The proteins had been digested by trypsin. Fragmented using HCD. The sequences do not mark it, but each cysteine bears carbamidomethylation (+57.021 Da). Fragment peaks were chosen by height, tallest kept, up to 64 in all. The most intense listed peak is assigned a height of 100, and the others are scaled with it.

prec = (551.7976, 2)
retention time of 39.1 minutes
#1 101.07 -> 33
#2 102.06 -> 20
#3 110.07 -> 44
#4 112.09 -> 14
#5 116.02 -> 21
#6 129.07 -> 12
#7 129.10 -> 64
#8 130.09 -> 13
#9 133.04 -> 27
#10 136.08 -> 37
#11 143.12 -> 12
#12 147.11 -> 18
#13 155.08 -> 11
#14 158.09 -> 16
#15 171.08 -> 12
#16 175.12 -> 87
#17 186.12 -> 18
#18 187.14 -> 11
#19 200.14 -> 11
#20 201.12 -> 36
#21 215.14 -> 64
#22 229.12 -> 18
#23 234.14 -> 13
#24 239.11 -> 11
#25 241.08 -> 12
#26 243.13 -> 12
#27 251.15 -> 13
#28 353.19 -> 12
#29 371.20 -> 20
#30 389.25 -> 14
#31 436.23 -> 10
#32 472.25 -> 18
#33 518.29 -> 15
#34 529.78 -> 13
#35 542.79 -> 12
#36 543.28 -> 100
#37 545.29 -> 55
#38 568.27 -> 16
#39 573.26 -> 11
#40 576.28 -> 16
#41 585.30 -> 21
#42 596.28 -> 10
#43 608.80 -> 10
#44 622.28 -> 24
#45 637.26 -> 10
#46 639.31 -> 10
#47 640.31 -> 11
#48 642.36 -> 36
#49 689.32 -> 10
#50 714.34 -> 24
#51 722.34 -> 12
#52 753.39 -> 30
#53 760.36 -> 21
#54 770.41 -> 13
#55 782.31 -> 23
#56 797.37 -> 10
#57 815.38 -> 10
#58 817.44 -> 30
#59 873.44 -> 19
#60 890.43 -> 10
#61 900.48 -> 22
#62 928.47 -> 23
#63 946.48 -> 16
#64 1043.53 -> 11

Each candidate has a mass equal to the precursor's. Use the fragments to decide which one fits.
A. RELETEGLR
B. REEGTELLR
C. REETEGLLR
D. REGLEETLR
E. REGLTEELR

D; REGLEETLR.

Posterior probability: 99%
Annotation:
102.06,imm(E)
112.09,imm(R-NH3)
158.09,y1-NH3
175.12,y1
389.25,y3
518.29,y4
542.79,parent-H2O^2
543.28,parent-NH3^2
568.27,b5-NH3
585.30,b5
714.34,b6
797.37,b7-H2O
815.38,b7
817.44,y7
900.48,a8
928.47,b8
946.48,y8